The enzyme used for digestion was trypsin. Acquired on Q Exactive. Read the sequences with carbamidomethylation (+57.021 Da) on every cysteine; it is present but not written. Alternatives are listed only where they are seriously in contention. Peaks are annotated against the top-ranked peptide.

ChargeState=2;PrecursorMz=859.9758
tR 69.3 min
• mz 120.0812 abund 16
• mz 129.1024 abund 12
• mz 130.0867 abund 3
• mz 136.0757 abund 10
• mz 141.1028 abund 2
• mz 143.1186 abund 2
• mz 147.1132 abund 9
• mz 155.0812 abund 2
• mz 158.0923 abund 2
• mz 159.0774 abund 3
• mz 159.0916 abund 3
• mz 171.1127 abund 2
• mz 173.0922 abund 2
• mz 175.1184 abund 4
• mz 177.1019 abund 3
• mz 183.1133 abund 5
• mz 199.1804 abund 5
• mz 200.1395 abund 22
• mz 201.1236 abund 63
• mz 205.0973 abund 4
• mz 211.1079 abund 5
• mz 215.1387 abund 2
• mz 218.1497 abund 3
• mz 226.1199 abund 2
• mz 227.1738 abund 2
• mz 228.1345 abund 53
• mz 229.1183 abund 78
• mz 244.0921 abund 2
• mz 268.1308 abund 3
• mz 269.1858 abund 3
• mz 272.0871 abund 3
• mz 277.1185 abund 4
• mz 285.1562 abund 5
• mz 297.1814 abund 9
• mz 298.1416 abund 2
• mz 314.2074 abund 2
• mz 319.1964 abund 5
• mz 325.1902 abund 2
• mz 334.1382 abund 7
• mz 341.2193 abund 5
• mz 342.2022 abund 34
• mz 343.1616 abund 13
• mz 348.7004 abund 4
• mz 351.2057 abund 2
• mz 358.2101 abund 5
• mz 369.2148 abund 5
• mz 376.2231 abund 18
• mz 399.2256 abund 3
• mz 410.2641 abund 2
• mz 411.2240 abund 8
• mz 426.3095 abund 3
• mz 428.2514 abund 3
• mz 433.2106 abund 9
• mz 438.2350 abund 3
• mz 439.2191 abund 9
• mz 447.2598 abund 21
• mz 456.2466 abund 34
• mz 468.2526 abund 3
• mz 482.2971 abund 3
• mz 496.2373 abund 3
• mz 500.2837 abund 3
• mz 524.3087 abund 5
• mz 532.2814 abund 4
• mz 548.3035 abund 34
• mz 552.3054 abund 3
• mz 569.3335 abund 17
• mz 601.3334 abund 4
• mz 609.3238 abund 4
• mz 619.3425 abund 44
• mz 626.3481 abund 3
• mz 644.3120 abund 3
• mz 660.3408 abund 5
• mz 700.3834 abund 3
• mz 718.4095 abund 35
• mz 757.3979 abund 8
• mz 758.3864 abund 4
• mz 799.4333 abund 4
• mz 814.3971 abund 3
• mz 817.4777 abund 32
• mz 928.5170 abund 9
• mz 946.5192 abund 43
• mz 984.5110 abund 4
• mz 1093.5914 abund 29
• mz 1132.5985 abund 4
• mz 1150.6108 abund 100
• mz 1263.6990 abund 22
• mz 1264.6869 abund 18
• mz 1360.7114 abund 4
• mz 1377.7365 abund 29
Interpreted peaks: y1 +K (147.1132) | y2 +A (218.1497) | y3 +T (319.1964) | y4 +G (376.2231) | y5 +A (447.2598) | y6 +T (548.3035) | y7 +A (619.3425) | y8 +V (718.4095) | y9 +V (817.4777) | y10 +E (946.5192) | y11 +F (1093.5914) | y12 +G (1150.6108) | y13 +L (1263.6990) | y14 +N (1377.7365) | b2 +DL (229.1183) | b3 +I (342.2022) | b4 +N (456.2466) | b5 +L (569.3335) | b6 +G (626.3481) | y1-H2O (129.1024) | y1-NH3 (130.0867) | y2-H2O (200.1395) | y4-H2O (358.2101) | y7-H2O (601.3334) | y10-H2O (928.5170) | y12-H2O (1132.5985) | y14-NH3 (1360.7114) | b2-H2O (211.1079) | b4-H2O (438.2350) | b4-NH3 (439.2191) | b5-NH3 (552.3054) | b6-NH3 (609.3238) | b9-NH3 (984.5110) | a2 (201.1236) | a3 (314.2074) | a4 (428.2514) | int LG-CO (143.1186) | int AT-H2O (155.0812) | int GT (159.0774) | int LG (171.1127) | int AT (173.0922) | int GF-CO (177.1019) | int LI-CO (199.1804) | int GF (205.0973) | int LI (227.1738) | int IN (228.1345) | int FE (277.1185) | int NLG (285.1562) | int GFE (334.1382) | int LIN (341.2193) | int EVVA (399.2256) | int GFEV (433.2106) | imm(F) (120.0812)
Sequence: DLINLGFEVVATAGTAK (99%)
Mods: none | Chemical formula: C77H127N19O25 | Theoretical neutral mass: 1717.9251 Da | Bonds covered: 15 of 16 | Order taken from the database: D1-L2